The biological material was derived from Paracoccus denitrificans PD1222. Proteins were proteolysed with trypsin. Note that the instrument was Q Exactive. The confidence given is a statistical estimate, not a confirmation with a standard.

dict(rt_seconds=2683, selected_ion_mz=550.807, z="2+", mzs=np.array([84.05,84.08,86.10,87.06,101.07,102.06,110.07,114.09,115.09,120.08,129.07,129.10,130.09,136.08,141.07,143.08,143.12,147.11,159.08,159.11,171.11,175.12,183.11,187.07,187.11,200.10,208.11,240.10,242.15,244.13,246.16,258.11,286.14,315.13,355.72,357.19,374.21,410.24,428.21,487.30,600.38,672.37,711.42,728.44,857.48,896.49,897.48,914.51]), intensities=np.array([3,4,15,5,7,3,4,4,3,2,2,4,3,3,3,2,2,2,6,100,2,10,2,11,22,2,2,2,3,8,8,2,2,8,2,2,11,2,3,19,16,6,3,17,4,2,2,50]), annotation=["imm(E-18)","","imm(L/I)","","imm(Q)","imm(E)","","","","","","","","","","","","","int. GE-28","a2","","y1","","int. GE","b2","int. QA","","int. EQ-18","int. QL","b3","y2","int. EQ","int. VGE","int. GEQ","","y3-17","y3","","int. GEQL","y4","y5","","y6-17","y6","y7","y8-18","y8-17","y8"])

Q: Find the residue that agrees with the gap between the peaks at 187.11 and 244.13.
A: The two peaks differ by 57.02; this matches glycine (G), residue mass 57.02.

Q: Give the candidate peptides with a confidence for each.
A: SVGEQLLQAR, probability 99%

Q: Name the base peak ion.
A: Ion a2 is the peak at m/z 159.11: the first 2 residues (SV), charge 1+, minus CO.

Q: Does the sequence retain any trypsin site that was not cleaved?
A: Zero.

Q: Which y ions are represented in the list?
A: y1, y2, y3, y4, y5, y6, y7 and y8.